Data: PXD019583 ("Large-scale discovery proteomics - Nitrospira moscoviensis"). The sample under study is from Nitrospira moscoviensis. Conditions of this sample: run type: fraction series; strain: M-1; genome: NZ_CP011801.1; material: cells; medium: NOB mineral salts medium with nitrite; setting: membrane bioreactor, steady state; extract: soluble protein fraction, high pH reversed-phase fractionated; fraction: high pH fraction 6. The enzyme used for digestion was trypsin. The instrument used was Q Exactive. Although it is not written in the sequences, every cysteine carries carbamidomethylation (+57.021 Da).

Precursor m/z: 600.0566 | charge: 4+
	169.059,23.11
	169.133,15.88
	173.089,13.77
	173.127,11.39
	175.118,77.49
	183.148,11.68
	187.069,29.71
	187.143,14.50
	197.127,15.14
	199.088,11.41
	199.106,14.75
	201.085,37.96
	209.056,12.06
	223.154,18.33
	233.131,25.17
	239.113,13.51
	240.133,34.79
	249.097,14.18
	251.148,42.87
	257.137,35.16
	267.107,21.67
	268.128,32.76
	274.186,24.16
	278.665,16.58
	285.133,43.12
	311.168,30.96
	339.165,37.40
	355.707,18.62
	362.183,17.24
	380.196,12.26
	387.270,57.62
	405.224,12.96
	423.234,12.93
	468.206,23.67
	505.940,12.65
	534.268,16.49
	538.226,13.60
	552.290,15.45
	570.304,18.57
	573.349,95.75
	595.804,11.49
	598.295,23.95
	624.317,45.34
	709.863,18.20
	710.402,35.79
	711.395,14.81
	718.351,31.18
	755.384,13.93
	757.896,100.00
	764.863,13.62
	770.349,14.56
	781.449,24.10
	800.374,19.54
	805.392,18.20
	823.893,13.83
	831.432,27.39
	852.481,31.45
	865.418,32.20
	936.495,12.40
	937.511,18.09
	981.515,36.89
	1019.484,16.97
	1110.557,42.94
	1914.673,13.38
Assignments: b2-H2O at 169.059, y1 at 175.118, b2 at 187.069, int. AE at 201.085, int. LH-CO at 223.154, int. HE-CO at 239.113, int. HE-H2O at 249.097, int. LH at 251.148, int. HF-CO at 257.137, int. HE at 267.107, b3-H2O at 268.128, y2 at 274.186, y4-NH3(2+) at 278.665, int. HF at 285.133, b4-H2O at 339.165, y5(2+) at 355.707, y3 at 387.270, int. PGLH at 405.224, b5-H2O at 468.206, int. PGLHE at 534.268, y4 at 573.349, parent-NH3(4+) at 595.804, y10(2+) at 624.317, y5 at 710.402, b7-H2O at 718.351, y13(2+) at 757.896, y6 at 781.449, y14(2+) at 831.432, y7 at 852.481, b8-H2O at 865.418, y8 at 981.515, b10-H2O at 1019.484, y9 at 1110.557
Candidate: EGVAELHFPGLHEEAAHWLVR
Reliability: 99%
PTMs: none
Elemental formula: C110H161N31O30
Theoretical neutral mass: 2396.2026 Da
Matched intensity: 69%
From protein: Putative cyclase (NITMOv2_2228, A0A0K2GCQ4)
Species: Nitrospira moscoviensis
Measured neutral mass: 2396.197 Da